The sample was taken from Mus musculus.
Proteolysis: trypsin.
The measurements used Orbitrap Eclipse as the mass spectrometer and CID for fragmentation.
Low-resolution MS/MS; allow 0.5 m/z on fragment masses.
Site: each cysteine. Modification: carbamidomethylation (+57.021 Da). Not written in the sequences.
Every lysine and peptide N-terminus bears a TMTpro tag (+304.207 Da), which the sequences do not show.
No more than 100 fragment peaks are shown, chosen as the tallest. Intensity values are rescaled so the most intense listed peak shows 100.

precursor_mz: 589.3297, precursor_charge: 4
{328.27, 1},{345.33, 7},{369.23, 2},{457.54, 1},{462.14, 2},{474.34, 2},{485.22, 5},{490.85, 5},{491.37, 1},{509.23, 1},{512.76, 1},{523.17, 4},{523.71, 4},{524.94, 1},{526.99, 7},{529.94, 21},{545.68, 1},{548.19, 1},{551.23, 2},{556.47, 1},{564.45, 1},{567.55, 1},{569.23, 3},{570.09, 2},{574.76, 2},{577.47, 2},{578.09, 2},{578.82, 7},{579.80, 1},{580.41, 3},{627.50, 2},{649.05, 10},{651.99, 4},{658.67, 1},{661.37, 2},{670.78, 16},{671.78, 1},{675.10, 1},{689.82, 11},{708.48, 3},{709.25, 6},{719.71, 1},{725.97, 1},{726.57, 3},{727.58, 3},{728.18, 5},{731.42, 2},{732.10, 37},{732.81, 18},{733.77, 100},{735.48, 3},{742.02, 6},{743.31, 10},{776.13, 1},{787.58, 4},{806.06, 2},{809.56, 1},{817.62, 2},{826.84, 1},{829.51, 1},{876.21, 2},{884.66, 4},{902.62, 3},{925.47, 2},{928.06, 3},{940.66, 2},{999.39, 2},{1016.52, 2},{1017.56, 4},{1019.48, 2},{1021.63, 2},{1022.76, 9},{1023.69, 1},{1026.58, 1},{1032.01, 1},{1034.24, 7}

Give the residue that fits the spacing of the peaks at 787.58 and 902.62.
A residue mass of 115.03, that of aspartate (D), matches the observed gap of 115.04.

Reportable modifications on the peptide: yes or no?
Nope.

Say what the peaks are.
[(345.33, "y3"), (474.34, "y4"), (529.94, "y9++"), (649.05, "b5++"), (651.99, "y11++"), (670.78, "b11+++"), (689.82, "b12+++"), (787.58, "y7"), (902.62, "y8"), (1034.24, "b12++")]

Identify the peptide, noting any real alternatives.
KWEEDRDTVIEGLR
Reliability: 0.99

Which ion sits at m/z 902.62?
Assignment for m/z 902.62: y8, i.e. the last 8 residues (DTVIEGLR), charge 1+.

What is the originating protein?
1-acyl-sn-glycerol-3-phosphate acyltransferase gamma (Agpat3, Q9D517), residues 147 to 160.

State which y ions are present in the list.
y3, y4, y7, y8, y9 and y11.